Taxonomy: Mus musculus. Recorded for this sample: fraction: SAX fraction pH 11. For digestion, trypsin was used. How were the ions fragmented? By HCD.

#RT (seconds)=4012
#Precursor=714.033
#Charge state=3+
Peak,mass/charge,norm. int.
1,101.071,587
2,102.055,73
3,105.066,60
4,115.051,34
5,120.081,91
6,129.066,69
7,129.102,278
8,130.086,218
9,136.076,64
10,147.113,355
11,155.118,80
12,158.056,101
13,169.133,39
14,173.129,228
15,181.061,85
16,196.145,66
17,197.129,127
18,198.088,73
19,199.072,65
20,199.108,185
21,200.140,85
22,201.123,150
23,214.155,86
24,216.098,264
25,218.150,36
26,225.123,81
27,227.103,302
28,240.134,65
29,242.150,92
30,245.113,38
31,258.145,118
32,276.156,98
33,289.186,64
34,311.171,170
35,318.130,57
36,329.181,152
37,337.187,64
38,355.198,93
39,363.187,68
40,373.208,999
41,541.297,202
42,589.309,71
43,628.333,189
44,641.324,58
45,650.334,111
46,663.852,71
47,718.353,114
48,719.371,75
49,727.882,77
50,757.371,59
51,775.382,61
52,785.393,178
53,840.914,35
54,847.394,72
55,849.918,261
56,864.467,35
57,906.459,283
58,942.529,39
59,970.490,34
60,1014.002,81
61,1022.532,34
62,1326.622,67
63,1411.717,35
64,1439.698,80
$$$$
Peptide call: LSQLEDQATRLQESPAPEK, probability 0.99
Modified residues: none
Cleavages seen: 13 of 18
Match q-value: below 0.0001
Protein's organism: Mus musculus
Neutral mass: 2139.077 Da
Explained peaks: y1 147.113, y2 276.156, y3 373.208, y5 541.297, y6 628.333, y7 757.371, y12++ 663.852, y13++ 727.882, y14++ 785.393, y15++ 849.918, y16++ 906.459, y17++ 970.490, y18++ 1014.002, b2 201.123, b3 329.181, y1-H2O 129.102, y1-NH3 130.086, y2-H2O 258.145, y3-H2O 355.198, y13-NH3++ 719.371, y15-H2O++ 840.914, b3-H2O 311.171, a2 173.129, int SQ-H2O 198.088, int PE-CO 199.108, int QL-CO 214.155, int SQ 216.098, int PE 227.103, int QL 242.150, imm Q 101.071, imm E 102.055